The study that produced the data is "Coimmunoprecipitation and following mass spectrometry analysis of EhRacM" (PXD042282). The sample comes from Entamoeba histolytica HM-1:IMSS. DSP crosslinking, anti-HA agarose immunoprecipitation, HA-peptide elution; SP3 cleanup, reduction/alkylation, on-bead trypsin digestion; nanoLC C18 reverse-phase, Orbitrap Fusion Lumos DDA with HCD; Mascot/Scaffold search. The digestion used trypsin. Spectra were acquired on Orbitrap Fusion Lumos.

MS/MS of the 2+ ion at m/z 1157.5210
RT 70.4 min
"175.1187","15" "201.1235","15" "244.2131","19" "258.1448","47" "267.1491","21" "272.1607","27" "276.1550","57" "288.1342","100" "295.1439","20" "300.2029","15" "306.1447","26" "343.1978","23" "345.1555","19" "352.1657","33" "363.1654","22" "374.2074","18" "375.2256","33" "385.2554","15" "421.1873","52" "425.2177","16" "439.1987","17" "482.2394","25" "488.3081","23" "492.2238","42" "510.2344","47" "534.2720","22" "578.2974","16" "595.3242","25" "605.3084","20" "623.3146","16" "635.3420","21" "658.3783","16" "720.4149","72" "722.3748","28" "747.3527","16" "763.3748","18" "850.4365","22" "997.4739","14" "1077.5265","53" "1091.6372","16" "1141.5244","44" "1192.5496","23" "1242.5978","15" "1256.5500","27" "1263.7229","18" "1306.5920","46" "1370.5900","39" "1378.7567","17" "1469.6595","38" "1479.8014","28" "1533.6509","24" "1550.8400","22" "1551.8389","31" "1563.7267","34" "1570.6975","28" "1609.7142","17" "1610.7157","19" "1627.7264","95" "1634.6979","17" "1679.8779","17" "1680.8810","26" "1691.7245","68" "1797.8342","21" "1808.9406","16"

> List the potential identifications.
ASFFGIGTYNDGSM(+15.99)QSM(+15.99)LVEK
How sure: 98%
Not ruled out: nothing close

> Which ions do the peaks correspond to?
288.1342 -> b3-H2O | 1627.7264 -> y15-CH4SO | 1691.7245 -> y15 | 276.1550 -> y2 | 1077.5265 -> y10-CH4SO | 258.1448 -> y2-H2O | 510.2344 -> b5 | 1306.5920 -> y12-CH4SO | 1141.5244 -> y10 | 492.2238 -> b5-H2O | 1370.5900 -> y12 | 1469.6595 -> y13-CH4SO | 352.1657 -> internal FFG | 375.2256 -> y3 | 722.3748 -> y6 | 1570.6975 -> y14-CH4SO | 1256.5500 -> y11 | 306.1447 -> b3 | 482.2394 -> a5 | 595.3242 -> a6 | 1533.6509 -> y13 | 488.3081 -> y4 | 1192.5496 -> y11-CH4SO | 850.4365 -> y7 | 635.3420 -> y5 | 1797.8342 -> y17-CH4SO | 605.3084 -> b6-H2O | 763.3748 -> b8-H2O | 1634.6979 -> y14 | 439.1987 -> internal SFFG | 658.3783 -> y6-CH4SO | 623.3146 -> b6 | 997.4739 -> y8
Probable second peptide in the scan: SLAAYQEATDTAASLVPTHPIR, charge 2, m/z 1156.60; its peaks: 175.1187 -> y1 | 201.1235 -> b2 | 272.1607 -> b3 | 343.1978 -> b4 | 385.2554 -> y3 | 720.4149 -> y6